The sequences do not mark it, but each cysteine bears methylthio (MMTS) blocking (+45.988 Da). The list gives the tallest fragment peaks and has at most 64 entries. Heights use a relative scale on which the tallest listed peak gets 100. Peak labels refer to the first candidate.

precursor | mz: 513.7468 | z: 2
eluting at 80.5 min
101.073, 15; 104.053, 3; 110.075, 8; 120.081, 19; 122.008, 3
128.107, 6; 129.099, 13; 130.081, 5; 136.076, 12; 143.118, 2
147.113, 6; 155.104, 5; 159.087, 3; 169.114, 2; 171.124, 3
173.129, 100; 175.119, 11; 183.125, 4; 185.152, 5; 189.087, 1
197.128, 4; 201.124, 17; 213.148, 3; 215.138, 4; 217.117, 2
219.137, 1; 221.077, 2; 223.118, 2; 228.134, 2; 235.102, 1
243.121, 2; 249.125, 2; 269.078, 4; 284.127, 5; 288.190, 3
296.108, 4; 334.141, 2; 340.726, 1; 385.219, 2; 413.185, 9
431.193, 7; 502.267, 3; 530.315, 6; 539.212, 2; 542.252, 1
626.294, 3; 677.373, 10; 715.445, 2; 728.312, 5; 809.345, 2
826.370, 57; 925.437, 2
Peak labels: 175.119 [y1] | 677.373 [y5] | 826.370 [y6] | 925.437 [y7] | 201.124 [b2] | 385.219 [y3-NH3] | 809.345 [y6-NH3] | 173.129 [a2] | 228.134 [NL internal] | 120.081 [imm. F]
Candidate peptides:
* TVCFQNLR: 0.99
Mods: only the fixed ones; Molecular formula: C43H71N13O12S2; Matched intensity: 56%; From protein: Cytoplasmic FMR1-interacting protein (CYFIP1, E1BW56); Protein's organism: Gallus gallus

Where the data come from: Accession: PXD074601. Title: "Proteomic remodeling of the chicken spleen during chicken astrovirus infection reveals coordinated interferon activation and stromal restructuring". The sample under study is from Gallus gallus. The sample: strain: specific-pathogen-free White Leghorn; material: spleen; time: 4 days post-infection. Digestion of the proteins employed trypsin. Spectrometer: Q Exactive.